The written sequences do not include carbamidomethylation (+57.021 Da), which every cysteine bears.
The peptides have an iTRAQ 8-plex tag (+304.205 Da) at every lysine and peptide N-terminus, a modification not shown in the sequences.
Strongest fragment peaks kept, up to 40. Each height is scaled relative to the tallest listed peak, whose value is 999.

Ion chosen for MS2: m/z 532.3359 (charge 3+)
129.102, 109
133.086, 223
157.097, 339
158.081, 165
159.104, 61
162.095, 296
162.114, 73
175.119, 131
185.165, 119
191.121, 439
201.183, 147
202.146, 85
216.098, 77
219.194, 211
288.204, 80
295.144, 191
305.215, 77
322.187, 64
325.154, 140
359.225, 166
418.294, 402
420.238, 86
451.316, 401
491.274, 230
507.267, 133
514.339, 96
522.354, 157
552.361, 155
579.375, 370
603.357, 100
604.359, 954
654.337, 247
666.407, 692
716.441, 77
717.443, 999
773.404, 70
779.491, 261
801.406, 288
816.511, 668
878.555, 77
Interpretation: DALIVISGAK
P(correct): 99%
Elemental formula: C58[13C]14H127N17[15N]2O20 | Error: -3.5 ppm | Matched intensity: 52% | Cleavages seen: 9 of 9 | Residues the ladder does not order: none
Fragment annotation: 216.098 = int SGA; 305.215 = tag ion; 420.238 = b1; 451.316 = y1; 491.274 = b2; 522.354 = y2; 579.375 = y3; 604.359 = b3; 666.407 = y4; 717.443 = b4; 779.491 = y5; 816.511 = b5; 878.555 = y6

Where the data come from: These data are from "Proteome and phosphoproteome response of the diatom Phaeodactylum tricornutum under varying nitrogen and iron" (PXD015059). The biological source of the sample is Phaeodactylum tricornutum. Sample details: material: cells; fraction: fraction 4. The mass spectrometer was LTQ Orbitrap Velos.